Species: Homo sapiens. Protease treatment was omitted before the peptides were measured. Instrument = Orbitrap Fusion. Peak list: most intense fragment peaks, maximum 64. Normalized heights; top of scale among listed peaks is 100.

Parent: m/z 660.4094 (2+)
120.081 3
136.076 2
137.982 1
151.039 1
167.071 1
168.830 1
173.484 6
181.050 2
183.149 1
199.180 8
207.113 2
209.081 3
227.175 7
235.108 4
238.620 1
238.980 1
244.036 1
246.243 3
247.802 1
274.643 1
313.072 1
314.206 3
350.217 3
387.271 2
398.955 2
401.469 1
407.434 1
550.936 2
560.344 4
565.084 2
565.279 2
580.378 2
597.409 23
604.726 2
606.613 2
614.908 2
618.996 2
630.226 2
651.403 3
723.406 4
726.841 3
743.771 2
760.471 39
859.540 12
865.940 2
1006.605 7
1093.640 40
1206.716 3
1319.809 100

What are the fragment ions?
120.081 is immonium F | 136.076 is immonium Y | 199.180 is a2 | 207.113 is int SF-CO | 227.175 is b2 | 235.108 is int SF | 314.206 is b3 | 387.271 is y3 | 560.344 is b5 | 580.378 is y5-NH3 | 597.409 is y5 | 651.403 is parent-H2O^2 | 723.406 is b6 | 760.471 is y6 | 859.540 is y7 | 1006.605 is y8 | 1093.640 is y9 | 1206.716 is y10 | 1319.809 is parent

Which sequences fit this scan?
1. ILSFVYPIRLV | almost certain, 99%

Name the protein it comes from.
Long-chain fatty acid transport protein 4 (SLC27A4, Q6P1M0), residues 409 to 419.

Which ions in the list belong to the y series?
y3, y5, y6, y7, y8, y9 and y10.

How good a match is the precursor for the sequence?
theoretical_mz=660.4079; error=+2.2 ppm.